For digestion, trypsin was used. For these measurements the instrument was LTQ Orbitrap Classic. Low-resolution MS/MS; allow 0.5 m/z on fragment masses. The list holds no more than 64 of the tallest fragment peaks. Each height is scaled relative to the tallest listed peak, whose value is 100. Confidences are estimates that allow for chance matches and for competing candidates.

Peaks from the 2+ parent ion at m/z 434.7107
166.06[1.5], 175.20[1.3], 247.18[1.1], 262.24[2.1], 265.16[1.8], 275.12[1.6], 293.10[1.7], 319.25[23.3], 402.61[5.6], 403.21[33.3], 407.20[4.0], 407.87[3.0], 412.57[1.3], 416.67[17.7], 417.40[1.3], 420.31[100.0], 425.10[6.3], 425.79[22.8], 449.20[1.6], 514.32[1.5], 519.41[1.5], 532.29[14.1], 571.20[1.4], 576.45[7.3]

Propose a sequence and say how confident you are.
EYGVTGSR
Probability: 99%

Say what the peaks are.
y1 +R = 175.20 | y2 +S = 262.24 | y3 +G = 319.25 | y4 +T = 420.31 | y6 +GV = 576.45 | b5-H2O = 532.29 | precursor-H2O^2 = 425.79

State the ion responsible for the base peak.
The ion y4 accounts for m/z 420.31: the last 4 residues (TGSR), charge 1+.